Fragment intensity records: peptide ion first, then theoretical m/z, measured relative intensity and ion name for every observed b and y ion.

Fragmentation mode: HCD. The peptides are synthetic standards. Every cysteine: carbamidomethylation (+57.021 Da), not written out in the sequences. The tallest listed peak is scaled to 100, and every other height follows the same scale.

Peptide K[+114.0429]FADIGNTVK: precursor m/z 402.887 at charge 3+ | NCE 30
518.293 (int. 100) [y5]
576.278 (int. 42) [b4]
147.113 (int. 26) [y1]
746.404 (int. 26) [y7]
390.214 (int. 23) [b2]
631.377 (int. 23) [y6]
246.181 (int. 12) [y2]
347.229 (int. 11) [y3]
817.441 (int. 6) [y8]
316.192 (int. 4) [y6(2+)]
288.642 (int. 2) [b4(2+)]

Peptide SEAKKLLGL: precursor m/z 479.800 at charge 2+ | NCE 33
217.082 (int. 100) [b2]
742.519 (int. 75) [y7]
371.763 (int. 74) [y7(2+)]
189.123 (int. 70) [y2]
543.386 (int. 41) [y5]
671.481 (int. 34) [y6]
657.393 (int. 32) [b6]
132.102 (int. 28) [y1]
770.477 (int. 28) [b7]
544.309 (int. 12) [b5]
288.119 (int. 11) [b3]
436.284 (int. 11) [y8(2+)]
385.742 (int. 9) [b7(2+)]
302.207 (int. 8) [y3]
827.499 (int. 7) [b8]
336.244 (int. 5) [y6(2+)]
414.253 (int. 5) [b8(2+)]
415.292 (int. 4) [y4]
416.214 (int. 4) [b4]
329.200 (int. 2) [b6(2+)]
871.561 (int. 2) [y8]

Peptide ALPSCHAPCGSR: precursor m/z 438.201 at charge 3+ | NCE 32
576.256 (int. 100) [y5]
647.293 (int. 43) [y6]
564.737 (int. 36) [y10(2+)]
516.211 (int. 32) [y9(2+)]
288.632 (int. 30) [y5(2+)]
784.352 (int. 24) [y7]
392.680 (int. 18) [y7(2+)]
185.128 (int. 14) [b2]
472.695 (int. 14) [y8(2+)]
479.203 (int. 14) [y4]
319.172 (int. 7) [y3]
1031.415 (int. 7) [y9]
175.119 (int. 5) [y1]
944.383 (int. 5) [y8]

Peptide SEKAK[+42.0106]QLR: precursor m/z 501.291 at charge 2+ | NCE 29
393.253 (int. 100) [y6(2+)]
657.404 (int. 93) [y5]
785.499 (int. 44) [y6]
586.367 (int. 33) [y4]
175.119 (int. 29) [y1]
217.082 (int. 15) [b2]
416.262 (int. 13) [y3]
288.203 (int. 11) [y2]
457.775 (int. 11) [y7(2+)]
416.214 (int. 10) [b4]

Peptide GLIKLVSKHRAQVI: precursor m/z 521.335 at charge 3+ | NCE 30
639.904 (int. 100) [y11(2+)]
696.446 (int. 79) [y12(2+)]
715.951 (int. 76) [b13(2+)]
666.417 (int. 68) [b12(2+)]
575.856 (int. 54) [y10(2+)]
723.426 (int. 46) [y6]
132.102 (int. 43) [y1]
362.217 (int. 41) [y6(2+)]
586.367 (int. 20) [y5]
171.113 (int. 18) [b2]
519.314 (int. 15) [y9(2+)]
525.376 (int. 14) [b5]
624.444 (int. 14) [b6]
231.170 (int. 13) [y2]
469.780 (int. 11) [y8(2+)]
284.197 (int. 10) [b3]
711.476 (int. 10) [b7]
839.571 (int. 9) [b8]
426.264 (int. 8) [y7(2+)]
938.553 (int. 8) [y8]
851.521 (int. 7) [y7]
566.869 (int. 5) [b10(2+)]
412.292 (int. 3) [b4]
602.388 (int. 3) [b11(2+)]

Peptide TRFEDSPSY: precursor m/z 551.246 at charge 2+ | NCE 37
649.294 (int. 100) [b5]
736.326 (int. 69) [b6]
182.081 (int. 30) [y1]
920.411 (int. 13) [b8]
366.166 (int. 12) [y3]
534.267 (int. 12) [b4]
269.113 (int. 8) [y2]
258.156 (int. 7) [b2]
405.224 (int. 3) [b3]
368.667 (int. 2) [b6(2+)]
833.379 (int. 2) [b7]
417.193 (int. 1) [b7(2+)]

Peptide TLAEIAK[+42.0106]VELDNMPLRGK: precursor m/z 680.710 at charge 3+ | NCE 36
215.139 (int. 100) [b2]
1172.609 (int. 83) [y10]
570.372 (int. 81) [y5]
1271.678 (int. 69) [y11]
815.456 (int. 61) [y7]
930.483 (int. 50) [y8]
1043.567 (int. 50) [y9]
286.176 (int. 32) [b3]
701.413 (int. 16) [y6]
147.113 (int. 10) [y1]
756.914 (int. 9) [y13(2+)]
415.219 (int. 8) [b4]
721.395 (int. 8) [y12(2+)]
913.496 (int. 8) [y16(2+)]
1441.783 (int. 8) [y12]
813.456 (int. 5) [y14(2+)]

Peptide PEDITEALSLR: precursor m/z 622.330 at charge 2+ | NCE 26
789.446 (int. 100) [y7]
1017.557 (int. 84) [y9]
342.130 (int. 67) [b3]
227.103 (int. 50) [b2]
688.399 (int. 36) [y6]
455.214 (int. 33) [b4]
1146.600 (int. 30) [y10]
559.356 (int. 28) [y5]
902.531 (int. 23) [y8]
375.235 (int. 18) [y3]
488.319 (int. 15) [y4]
556.261 (int. 9) [b5]
175.119 (int. 6) [y1]
685.304 (int. 6) [b6]
756.341 (int. 5) [b7]
288.203 (int. 3) [y2]
869.425 (int. 3) [b8]

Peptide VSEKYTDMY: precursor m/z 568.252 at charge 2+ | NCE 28
182.081 (int. 100) [y1]
823.383 (int. 92) [b7]
954.424 (int. 52) [b8]
1036.429 (int. 52) [y8]
949.397 (int. 27) [y7]
313.122 (int. 24) [y2]
187.108 (int. 16) [b2]
820.355 (int. 11) [y6]
412.195 (int. 10) [b7(2+)]
607.309 (int. 10) [b5]
708.356 (int. 8) [b6]
444.245 (int. 6) [b4]
692.260 (int. 4) [y5]
428.149 (int. 2) [y3]
316.150 (int. 1) [b3]
477.715 (int. 1) [b8(2+)]

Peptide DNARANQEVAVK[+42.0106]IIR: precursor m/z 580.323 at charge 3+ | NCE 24
741.498 (int. 100) [y6]
450.202 (int. 57) [b8(2+)]
899.397 (int. 46) [b8]
670.461 (int. 44) [y5]
571.393 (int. 37) [y4]
840.567 (int. 34) [y7]
499.736 (int. 25) [b9(2+)]
535.255 (int. 18) [b10(2+)]
385.681 (int. 16) [b7(2+)]
371.253 (int. 15) [y6(2+)]
401.287 (int. 15) [y3]
335.734 (int. 13) [y5(2+)]
770.354 (int. 12) [b7]
998.465 (int. 12) [b9]
1069.502 (int. 12) [b10]
288.203 (int. 11) [y2]
175.119 (int. 8) [y1]
420.787 (int. 8) [y7(2+)]
642.295 (int. 8) [b6]
969.609 (int. 8) [y8]
669.842 (int. 7) [b12(2+)]
755.447 (int. 7) [y13(2+)]
230.077 (int. 6) [b2]
286.200 (int. 4) [y4(2+)]
457.215 (int. 4) [b4]
1168.571 (int. 4) [b11]
321.651 (int. 3) [b6(2+)]
584.789 (int. 3) [b11(2+)]
726.384 (int. 3) [b13(2+)]
528.253 (int. 2) [b5]
719.928 (int. 2) [y12(2+)]

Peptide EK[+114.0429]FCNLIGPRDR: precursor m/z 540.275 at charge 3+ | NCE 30
624.319 (int. 100) [y10(2+)]
550.785 (int. 33) [y9(2+)]
470.770 (int. 9) [y8(2+)]
300.664 (int. 8) [y5(2+)]
175.119 (int. 6) [y1]
745.388 (int. 5) [y11(2+)]
357.206 (int. 3) [y6(2+)]
372.188 (int. 3) [b2]
413.748 (int. 3) [y7(2+)]
600.321 (int. 2) [y5]
510.253 (int. 1) [b7(2+)]
519.256 (int. 1) [b3]

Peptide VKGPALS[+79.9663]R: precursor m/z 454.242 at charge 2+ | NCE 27
228.171 (int. 100) [b2]
680.313 (int. 98) [y6]
404.707 (int. 18) [y7(2+)]
285.192 (int. 13) [b3]
175.119 (int. 10) [y1]
623.291 (int. 10) [y5]
526.238 (int. 5) [y4]
342.117 (int. 3) [y2]
808.408 (int. 3) [y7]
340.660 (int. 2) [y6(2+)]

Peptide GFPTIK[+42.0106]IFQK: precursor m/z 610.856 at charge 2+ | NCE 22
508.811 (int. 100) [y8(2+)]
1016.614 (int. 9) [y8]
705.429 (int. 5) [y5]
205.097 (int. 3) [b2]
422.240 (int. 3) [y3]
919.561 (int. 3) [y7]
147.113 (int. 2) [y1]
535.324 (int. 2) [y4]
799.471 (int. 2) [b7]
818.513 (int. 2) [y6]
275.171 (int. 1) [y2]
516.282 (int. 1) [b5]
686.387 (int. 1) [b6]
946.540 (int. 1) [b8]
1074.598 (int. 1) [b9]